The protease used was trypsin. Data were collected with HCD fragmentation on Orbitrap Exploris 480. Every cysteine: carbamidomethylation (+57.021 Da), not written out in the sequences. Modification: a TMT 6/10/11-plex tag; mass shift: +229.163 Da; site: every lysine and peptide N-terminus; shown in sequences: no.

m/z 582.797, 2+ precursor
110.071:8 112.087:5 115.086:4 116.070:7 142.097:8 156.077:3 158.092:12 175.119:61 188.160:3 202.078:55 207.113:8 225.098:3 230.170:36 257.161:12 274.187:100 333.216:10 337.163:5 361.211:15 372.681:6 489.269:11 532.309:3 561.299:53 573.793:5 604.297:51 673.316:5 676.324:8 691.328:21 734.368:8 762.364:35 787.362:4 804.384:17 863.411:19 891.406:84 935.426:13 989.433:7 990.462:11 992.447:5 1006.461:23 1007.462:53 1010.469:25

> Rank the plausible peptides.
1) MQDSAEVR (99%)

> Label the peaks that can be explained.
175.12 (y1); 274.19 (y2); 561.30 (y5); 676.32 (y6); 804.38 (y7); 361.21 (b1); 489.27 (b2); 604.30 (b3); 691.33 (b4); 762.36 (b5); 891.41 (b6); 158.09 (y1-NH3); 257.16 (y2-NH3); 787.36 (y7-NH3); 673.32 (b4-H2O); 333.22 (a1); 734.37 (a5); 863.41 (a6); 573.79 (p-H2O^2); 112.09 (imm. R-NH3); 230.17 (cleaved tag)

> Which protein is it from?
DNA ligase (ligA, A0A0N0IUA6, Chryseobacterium indologenes), residues 207 to 214.

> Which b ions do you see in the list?
b1, b2, b3, b4, b5 and b6.

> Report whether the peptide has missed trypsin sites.
No, none.